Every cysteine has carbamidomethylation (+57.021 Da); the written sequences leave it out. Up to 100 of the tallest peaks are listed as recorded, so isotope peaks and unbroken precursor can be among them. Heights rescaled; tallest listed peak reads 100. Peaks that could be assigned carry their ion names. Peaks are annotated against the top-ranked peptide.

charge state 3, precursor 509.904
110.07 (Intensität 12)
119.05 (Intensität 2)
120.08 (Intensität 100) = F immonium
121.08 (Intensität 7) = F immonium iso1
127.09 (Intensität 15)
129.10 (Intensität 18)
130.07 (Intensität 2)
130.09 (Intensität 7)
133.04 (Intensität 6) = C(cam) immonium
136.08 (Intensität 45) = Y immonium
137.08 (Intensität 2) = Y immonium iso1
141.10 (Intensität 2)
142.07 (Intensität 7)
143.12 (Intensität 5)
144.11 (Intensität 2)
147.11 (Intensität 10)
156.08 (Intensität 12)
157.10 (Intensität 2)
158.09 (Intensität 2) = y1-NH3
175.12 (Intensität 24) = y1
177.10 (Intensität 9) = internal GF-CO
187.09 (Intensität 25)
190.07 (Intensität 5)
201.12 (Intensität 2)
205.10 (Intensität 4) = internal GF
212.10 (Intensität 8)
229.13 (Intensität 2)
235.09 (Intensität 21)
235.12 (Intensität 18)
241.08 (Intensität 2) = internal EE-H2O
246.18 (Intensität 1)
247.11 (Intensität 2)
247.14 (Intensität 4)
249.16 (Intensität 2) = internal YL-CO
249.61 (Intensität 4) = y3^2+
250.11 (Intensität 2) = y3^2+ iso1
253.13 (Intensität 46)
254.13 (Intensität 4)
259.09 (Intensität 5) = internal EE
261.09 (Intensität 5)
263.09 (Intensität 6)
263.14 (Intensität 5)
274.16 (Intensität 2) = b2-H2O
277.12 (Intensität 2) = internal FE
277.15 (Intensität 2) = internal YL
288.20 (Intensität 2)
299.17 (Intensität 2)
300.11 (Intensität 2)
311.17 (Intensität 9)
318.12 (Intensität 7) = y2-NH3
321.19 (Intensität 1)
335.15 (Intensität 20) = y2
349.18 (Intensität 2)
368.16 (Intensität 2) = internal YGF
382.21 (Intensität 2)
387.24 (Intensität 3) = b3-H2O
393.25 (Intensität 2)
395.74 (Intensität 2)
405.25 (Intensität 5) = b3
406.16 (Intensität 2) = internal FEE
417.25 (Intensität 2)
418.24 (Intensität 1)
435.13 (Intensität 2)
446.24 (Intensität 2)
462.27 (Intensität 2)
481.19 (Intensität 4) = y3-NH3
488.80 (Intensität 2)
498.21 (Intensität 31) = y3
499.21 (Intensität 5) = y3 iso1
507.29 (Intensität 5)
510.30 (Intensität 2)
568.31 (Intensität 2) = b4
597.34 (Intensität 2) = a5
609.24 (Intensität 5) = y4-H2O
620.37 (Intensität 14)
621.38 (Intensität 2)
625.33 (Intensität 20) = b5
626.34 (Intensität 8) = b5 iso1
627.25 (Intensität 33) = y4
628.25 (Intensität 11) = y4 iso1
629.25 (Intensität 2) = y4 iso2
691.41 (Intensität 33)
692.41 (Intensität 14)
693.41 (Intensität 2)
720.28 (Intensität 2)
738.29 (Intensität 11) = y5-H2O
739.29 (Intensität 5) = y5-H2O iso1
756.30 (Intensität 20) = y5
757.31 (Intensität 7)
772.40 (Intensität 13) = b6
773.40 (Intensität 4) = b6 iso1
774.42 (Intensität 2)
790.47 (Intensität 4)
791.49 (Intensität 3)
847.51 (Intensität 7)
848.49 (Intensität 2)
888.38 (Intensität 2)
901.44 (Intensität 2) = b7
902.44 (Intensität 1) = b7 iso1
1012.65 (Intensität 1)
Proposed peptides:
1) KYLYGFEEYCR (prob. 99%)
Modifications: only the fixed ones | Elemental formula: C71H98N16O20S | Calculated mass: 1526.6864 Da | Cleavages seen: 8 of 10 | Precursor neutral mass: 1526.690 Da

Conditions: The sample was obtained from Homo sapiens. Proteolysis: trypsin. Spectra were acquired by HCD fragmentation.